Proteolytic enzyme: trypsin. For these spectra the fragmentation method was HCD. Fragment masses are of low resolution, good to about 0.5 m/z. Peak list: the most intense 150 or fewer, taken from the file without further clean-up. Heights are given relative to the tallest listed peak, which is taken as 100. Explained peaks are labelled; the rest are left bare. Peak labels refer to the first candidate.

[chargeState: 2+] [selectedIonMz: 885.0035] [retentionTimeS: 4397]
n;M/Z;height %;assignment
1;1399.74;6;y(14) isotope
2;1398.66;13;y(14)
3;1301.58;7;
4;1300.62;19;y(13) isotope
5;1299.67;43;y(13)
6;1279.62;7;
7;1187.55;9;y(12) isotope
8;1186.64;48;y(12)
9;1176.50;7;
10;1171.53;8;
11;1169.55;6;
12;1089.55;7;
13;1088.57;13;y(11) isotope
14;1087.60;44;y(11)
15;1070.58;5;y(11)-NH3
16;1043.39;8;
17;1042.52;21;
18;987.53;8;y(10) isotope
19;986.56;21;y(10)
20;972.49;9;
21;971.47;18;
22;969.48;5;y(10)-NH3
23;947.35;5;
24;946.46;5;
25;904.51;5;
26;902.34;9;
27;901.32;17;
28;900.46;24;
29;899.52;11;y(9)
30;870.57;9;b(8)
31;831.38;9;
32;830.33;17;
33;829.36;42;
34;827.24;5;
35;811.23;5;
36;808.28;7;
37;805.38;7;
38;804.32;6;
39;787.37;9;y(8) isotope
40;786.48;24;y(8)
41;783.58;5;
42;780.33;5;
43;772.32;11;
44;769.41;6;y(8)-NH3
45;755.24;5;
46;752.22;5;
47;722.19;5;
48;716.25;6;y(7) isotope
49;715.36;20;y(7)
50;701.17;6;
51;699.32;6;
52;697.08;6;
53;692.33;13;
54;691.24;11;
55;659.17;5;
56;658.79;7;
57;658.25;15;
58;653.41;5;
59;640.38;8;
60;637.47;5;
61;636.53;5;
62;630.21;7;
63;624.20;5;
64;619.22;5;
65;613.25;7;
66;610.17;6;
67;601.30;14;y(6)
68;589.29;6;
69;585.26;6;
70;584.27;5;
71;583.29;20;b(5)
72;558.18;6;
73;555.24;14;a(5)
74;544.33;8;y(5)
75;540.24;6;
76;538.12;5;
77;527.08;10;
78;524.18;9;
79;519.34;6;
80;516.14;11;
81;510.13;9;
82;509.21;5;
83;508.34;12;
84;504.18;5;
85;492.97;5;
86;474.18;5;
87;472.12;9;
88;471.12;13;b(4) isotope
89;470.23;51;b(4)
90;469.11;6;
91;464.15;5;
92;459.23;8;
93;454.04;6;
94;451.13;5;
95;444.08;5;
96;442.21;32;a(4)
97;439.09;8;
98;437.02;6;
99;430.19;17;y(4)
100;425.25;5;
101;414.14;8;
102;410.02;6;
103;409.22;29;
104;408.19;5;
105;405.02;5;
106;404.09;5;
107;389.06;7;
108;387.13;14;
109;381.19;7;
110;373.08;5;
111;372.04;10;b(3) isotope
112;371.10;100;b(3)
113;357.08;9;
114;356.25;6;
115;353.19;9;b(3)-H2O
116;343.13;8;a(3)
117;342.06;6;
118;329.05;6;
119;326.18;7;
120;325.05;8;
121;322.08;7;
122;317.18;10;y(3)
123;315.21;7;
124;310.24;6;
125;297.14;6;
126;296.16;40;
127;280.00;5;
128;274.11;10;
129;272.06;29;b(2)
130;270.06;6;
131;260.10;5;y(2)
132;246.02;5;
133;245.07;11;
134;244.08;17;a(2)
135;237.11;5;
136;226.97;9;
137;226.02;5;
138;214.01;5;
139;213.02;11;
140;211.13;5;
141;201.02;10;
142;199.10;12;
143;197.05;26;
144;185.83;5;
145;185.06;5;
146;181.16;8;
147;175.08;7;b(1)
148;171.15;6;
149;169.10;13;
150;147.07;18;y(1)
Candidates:
1. (+43.01)-MPVVLVTSLANGNLGIK | 0.90
Monoisotopic mass: 1767.9917 Da
Error: +0.4 ppm
Intensity explained: 42%
Cleavages seen: 16 of 16
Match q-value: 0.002